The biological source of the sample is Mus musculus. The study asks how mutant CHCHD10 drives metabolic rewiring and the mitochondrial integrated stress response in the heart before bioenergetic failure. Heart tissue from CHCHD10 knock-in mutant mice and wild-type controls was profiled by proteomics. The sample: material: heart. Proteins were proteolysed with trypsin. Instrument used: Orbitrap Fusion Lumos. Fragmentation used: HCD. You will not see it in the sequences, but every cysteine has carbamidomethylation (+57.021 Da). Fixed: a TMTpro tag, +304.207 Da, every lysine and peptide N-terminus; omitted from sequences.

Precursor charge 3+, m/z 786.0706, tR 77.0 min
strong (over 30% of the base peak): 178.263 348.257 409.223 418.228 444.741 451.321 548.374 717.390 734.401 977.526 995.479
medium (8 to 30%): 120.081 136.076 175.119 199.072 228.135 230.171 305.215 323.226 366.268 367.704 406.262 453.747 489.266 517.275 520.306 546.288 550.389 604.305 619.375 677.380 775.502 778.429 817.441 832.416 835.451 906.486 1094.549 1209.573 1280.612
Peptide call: TGGVDTAAVADVYDISNIDR (prob. 0.99)
Mods: only the fixed ones | Formula: C94[13C]7H163N25[15N]2O37 | Calculated mass: 2355.1879 Da | Share of listed intensity explained: 43% | Bond coverage: 16 of 19 | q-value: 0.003 | Peptide ends: one end was not made by the enzyme | Stretches of unproven order: N17-D19
Interpreted peaks: [(136.076, "immonium Y"), (175.119, "y1"), (228.135, "internal NI"), (305.215, "tag ion"), (406.262, "b1"), (517.275, "y4"), (520.306, "b3"), (604.305, "y5"), (619.375, "b4"), (717.390, "y6"), (734.401, "b5"), (817.441, "b6-H2O"), (832.416, "y7"), (835.451, "b6"), (906.486, "b7"), (977.526, "b8"), (995.479, "y8"), (1094.549, "y9"), (1209.573, "y10"), (1280.612, "y11")]